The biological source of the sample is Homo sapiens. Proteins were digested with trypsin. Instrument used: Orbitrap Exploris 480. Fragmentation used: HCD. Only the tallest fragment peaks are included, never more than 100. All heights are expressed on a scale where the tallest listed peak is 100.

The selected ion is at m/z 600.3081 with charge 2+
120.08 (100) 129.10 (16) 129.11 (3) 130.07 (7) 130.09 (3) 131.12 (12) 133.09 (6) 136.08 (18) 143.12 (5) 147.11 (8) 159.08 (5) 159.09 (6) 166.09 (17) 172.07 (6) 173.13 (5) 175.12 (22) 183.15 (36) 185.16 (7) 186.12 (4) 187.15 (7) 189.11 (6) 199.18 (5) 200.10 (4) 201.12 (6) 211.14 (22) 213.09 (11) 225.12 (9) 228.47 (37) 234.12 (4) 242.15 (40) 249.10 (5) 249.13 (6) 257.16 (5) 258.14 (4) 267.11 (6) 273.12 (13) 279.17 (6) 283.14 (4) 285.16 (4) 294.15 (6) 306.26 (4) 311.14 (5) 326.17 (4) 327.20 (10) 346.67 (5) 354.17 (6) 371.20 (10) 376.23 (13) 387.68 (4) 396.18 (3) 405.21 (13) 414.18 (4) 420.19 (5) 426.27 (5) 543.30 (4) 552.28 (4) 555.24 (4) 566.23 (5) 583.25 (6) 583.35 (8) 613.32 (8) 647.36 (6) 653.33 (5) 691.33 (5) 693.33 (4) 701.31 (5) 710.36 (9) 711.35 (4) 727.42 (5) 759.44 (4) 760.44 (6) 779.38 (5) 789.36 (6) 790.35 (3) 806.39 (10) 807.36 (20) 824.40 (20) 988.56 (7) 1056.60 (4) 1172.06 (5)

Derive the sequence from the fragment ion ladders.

Taking the precursor at m/z 600.3081 with its charge of 2+, we get a neutral mass of 1198.602 Da.

y ladder, read from the C-terminal end, beginning with water plus a proton (19.018):
y1 166.09: +147.07 = F
y2 279.17: +113.08 = L/I
y3 376.23: +97.06 = P
Taking the last y ion from MH+ leaves 823.38 = a gap, left open

b ladder as read from the N-terminus, with a proton (1.007) as the base:
b2 242.15: +241.14 = perhaps L/I + Q (order unknown)
b3 405.21: +163.06 = Y
b4 552.28: +147.07 = F
b5 653.33: +101.05 = T
b6 710.36: +57.03 = G
b7 824.40: +114.04 = N
MH+ - H2O - last b ion: 357.20 = a gap, left open

These steps get as far as <gap 241.14>YFTGNPLF, leaving the gaps open. Each L may be isoleucine.

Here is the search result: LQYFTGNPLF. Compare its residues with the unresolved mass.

The gap of 241.14 is LQ, calculated 241.143.
The peptide's calculated mass is 1198.602 Da.

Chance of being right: 0.99
Assignments:
166.09	y1
279.17	y2
376.23	y3
242.15	b2
405.21	b3
552.28	b4
653.33	b5
710.36	b6
824.40	b7
225.12	b2-NH3
693.33	b6-NH3
806.39	b7-H2O
807.36	b7-NH3
273.12	internal TGN
420.19	internal FTGN
120.08	imm F
136.08	imm Y